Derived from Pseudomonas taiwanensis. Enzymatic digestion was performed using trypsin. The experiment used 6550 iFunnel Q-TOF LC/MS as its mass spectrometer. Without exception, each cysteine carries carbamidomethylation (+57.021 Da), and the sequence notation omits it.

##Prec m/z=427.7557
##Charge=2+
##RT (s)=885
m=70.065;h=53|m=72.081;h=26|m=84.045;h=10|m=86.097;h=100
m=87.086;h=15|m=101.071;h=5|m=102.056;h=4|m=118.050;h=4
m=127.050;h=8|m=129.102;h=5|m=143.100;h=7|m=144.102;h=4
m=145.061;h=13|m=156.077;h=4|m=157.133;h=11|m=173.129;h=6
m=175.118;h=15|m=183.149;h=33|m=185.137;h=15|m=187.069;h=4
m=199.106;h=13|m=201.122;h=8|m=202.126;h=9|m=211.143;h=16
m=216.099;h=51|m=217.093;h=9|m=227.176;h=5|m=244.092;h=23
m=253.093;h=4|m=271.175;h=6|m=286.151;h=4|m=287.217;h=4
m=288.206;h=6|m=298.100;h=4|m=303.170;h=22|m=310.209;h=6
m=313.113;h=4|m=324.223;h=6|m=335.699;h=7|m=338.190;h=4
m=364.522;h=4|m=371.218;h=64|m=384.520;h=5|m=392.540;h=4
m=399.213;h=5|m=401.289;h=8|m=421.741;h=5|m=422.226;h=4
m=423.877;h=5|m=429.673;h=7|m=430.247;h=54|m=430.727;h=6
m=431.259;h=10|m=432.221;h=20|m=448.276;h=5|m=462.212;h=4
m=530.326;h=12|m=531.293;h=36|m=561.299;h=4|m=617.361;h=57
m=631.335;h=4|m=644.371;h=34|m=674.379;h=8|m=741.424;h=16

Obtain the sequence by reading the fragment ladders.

Taking the precursor at m/z 427.7557 with its charge of 2+, we get a neutral mass of 853.497 Da.

y-ion ladder, read starting at the C-terminus, from H2O plus a proton (19.018):
y1 175.118: +156.100 = R
y3 432.221: +257.103 = a gap (could be A + W, or C(+57.02) + P, or E + Q, in either order)
y4 531.293: +99.072 = V
y5 644.371: +113.078 = L/I
y6 741.424: +97.053 = P
Beyond the last y ion, up to the whole peptide (MH+): 113.08 = L/I

b series, read from the N-terminus, beginning at a proton (1.007):
b2 211.143: +210.136 = a gap (could be L/I + P, in either order)
b3 324.223: +113.080 = L/I

From these steps alone: LPLV<257.103>R. L = Leu or Ile.

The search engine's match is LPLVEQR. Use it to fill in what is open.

The gap of 257.103 is EQ, calculated 257.101.
Calculated mass 853.502 Da; observed 853.497 Da.

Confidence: probable, 95%
Peak assignments:
70.065,imm P
72.081,imm V
84.045,imm E-H2O
86.097,imm L/I
101.071,imm Q
102.056,imm E
175.118,y1
183.149,a2
211.143,b2
286.151,y2-NH3
310.209,internal-PLV
324.223,b3
371.218,y6²⁺
432.221,y3
531.293,y4
644.371,y5
741.424,y6